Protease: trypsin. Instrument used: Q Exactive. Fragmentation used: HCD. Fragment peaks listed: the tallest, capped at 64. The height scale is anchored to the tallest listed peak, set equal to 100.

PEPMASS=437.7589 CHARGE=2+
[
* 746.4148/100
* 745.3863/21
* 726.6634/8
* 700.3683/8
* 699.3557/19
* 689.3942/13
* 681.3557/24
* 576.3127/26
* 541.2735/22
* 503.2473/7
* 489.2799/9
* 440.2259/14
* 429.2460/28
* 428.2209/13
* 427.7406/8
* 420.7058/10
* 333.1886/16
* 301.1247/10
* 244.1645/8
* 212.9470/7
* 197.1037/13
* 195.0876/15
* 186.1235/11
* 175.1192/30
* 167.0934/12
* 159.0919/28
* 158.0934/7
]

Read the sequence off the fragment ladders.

In neutral form, the 2+ precursor at m/z 437.7589 has a mass of 873.503 Da.

Beginning at water plus a proton (19.018), read the y ions from the C-terminus:
y1 175.1192: +156.1014 = R
y ion 489.2799: +314.1607 = tentatively K + W, order unknown
y ion 576.3127: +87.0328 = S
y ion 689.3942: +113.0815 = L/I
y ion 746.4148: +57.0206 = G
Subtracting the last y ion from MH+: 128.10 = K

So far the sequence reads KGLS[314.1607 Da]R, with masses in place of the unread parts. Any L could be I.

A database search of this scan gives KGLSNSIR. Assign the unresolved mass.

314.1607 = NSI (calculated 314.159)
The peptide's calculated mass is 873.503 Da.

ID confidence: 99%
Identified fragments:
175.1192,y1
489.2799,y4
576.3127,y5
689.3942,y6
746.4148,y7
186.1235,b2
158.0934,y1-NH3
429.2460,precursor-NH3(2+)